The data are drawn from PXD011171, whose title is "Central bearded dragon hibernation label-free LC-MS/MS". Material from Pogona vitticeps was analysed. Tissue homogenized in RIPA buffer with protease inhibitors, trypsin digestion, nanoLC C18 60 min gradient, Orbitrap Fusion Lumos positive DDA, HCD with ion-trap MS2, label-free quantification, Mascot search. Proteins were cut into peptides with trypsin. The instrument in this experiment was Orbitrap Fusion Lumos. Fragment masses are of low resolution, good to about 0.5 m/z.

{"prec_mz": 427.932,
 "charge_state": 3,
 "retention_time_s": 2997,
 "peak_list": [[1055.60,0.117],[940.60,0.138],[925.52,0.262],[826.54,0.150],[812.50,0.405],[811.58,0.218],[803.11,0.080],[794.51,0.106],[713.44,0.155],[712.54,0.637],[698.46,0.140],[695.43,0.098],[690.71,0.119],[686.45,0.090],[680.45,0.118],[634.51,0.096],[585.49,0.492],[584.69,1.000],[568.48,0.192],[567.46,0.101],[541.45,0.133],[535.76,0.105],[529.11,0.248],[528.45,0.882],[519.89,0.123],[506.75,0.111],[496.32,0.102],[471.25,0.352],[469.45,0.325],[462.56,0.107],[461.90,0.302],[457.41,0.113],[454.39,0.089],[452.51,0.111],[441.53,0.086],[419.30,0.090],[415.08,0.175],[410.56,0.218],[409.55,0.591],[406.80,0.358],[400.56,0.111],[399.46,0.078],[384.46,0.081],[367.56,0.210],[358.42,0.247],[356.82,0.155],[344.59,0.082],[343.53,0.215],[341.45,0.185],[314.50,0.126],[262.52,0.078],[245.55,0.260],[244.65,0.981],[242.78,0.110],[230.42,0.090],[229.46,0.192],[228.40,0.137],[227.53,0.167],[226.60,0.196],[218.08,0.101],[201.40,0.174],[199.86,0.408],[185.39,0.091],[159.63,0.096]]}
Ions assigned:
y6	712.54
y6^2	356.82
y8	940.60
y9	1055.60
y9^2	528.45
b6	698.46
b10^2	568.48
y4 or b4	471.25
y10^2 or y5	584.69
y7 or b7	811.58
y6+i	713.44
Candidate: ILDEVKLQVPK
Confidence: 99%
Modifications: none
Elemental formula: C59H104N14O17
Intensity explained: 29%
Protein match: Dystrophin (DMD, A0A6J0TE40)
Precursor neutral mass: 1280.774 Da